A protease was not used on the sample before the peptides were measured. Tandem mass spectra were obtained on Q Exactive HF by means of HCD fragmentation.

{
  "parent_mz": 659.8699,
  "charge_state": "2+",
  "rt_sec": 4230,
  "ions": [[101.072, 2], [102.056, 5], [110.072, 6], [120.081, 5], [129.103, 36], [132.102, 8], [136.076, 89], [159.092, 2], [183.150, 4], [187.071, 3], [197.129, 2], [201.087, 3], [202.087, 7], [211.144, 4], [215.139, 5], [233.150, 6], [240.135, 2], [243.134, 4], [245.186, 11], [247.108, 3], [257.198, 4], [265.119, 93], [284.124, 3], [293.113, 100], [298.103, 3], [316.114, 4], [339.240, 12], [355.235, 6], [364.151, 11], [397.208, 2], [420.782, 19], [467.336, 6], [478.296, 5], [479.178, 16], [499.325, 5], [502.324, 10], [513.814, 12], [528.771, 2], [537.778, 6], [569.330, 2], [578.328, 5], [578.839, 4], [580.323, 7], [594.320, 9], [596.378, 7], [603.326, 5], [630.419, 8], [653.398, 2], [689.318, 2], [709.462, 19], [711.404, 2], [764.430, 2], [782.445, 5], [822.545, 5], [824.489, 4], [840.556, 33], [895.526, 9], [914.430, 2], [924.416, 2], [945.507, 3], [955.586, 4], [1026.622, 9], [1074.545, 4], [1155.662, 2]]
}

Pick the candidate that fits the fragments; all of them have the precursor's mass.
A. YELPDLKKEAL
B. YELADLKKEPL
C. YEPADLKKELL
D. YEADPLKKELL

Option D: YEADPLKKELL. Number of matched b and y ions: 7 for A, 7 for B, 14 for C and 19 for D.

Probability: 99%
Ions assigned:
  102.056 imm. E
  132.102 y1
  136.076 imm. Y
  183.150 internal-PL-CO
  187.071 internal-AD
  201.087 internal-EA
  211.144 internal-PL
  215.139 internal-EL-CO
  243.134 internal-EL
  245.186 y2
  257.198 internal-KK
  265.119 a2
  284.124 internal-ADP
  293.113 b2
  298.103 internal-EAD-H2O
  316.114 internal-EAD
  339.240 internal-PLK
  364.151 b3
  397.208 internal-ADPL
  420.782 y7^2+
  467.336 internal-PLKK
  478.296 y8^2+
  479.178 b4
  499.325 internal-LKKE
  502.324 y4
  513.814 y9^2+
  528.771 b9-H2O^2+
  537.778 b9^2+
  569.330 y10-H2O^2+
  594.320 b10^2+
  596.378 internal-PLKKE
  630.419 y5
  689.318 b6
  709.462 internal-PLKKEL
  822.545 y7-H2O
  840.556 y7
  945.507 b8
  955.586 y8
  1026.622 y9
  1074.545 b9
  1155.662 y10